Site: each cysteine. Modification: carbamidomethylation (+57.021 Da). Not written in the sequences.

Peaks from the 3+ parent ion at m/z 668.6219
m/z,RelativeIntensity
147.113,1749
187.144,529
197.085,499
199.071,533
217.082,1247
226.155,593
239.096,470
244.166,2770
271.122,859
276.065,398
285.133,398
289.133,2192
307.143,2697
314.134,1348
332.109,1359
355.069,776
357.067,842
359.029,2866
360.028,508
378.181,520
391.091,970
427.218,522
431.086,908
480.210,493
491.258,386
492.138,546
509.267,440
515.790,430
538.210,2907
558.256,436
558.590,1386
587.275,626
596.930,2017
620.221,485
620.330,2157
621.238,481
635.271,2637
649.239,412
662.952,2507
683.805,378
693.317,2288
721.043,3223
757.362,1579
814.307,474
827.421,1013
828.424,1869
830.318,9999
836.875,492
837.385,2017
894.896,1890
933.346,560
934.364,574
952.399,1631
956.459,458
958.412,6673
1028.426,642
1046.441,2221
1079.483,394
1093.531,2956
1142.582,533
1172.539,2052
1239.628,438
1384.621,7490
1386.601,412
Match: TN(+0.98)DCKPDTLKYECACK
Match confidence: secure
PTMs: deamidation on N2
Molecular formula: C81H130N22O31S3
Precursor mass error: +0.2 ppm
Explained intensity: 54%
Cleavages seen: 12 of 15
Protein match: DUF7707 domain-containing protein (SMACR_04937, A0A8S8ZJC3)
Taxon: Sordaria macrospora
Measured neutral mass: 2002.844 Da
Peak assignments: 830.318 [y_6+], 1384.621 [y_11+], 958.412 [y_7+], 538.210 [y_4+], 307.143 [y_2+], 662.952 [parent-NH3+++], 1046.441 [b_9+], 289.133 [y_2-H2O+], 1172.539 [y_9+], 147.113 [y_1+], 332.109 [b_3+], 314.134 [int. PDT], 217.082 [b_2+], 391.091 [int. N(+0.98)DC], 1028.426 [b_9-H2O+], 226.155 [int. KP], 933.346 [b_8+], 492.138 [b_4+], 199.071 [b_2-H2O+], 427.218 [int. PDTL], 378.181 [y_3+], 836.875 [y_13++], 814.307 [b_7-H2O+], 558.256 [y_13+++], 649.239 [y_5-H2O+], 276.065 [int. DC], 683.805 [y_11-H2O++]

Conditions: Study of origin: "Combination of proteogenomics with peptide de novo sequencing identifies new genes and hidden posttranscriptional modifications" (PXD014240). Biological source: Sordaria macrospora. Recorded for this sample: strain: R19027 (wild type); genotype: wild type; genome: PRJNA391581; material: mycelium; time: 7 days; medium: BMM liquid medium; method: trypsin digestion, pH 8. Digestion was done with trypsin.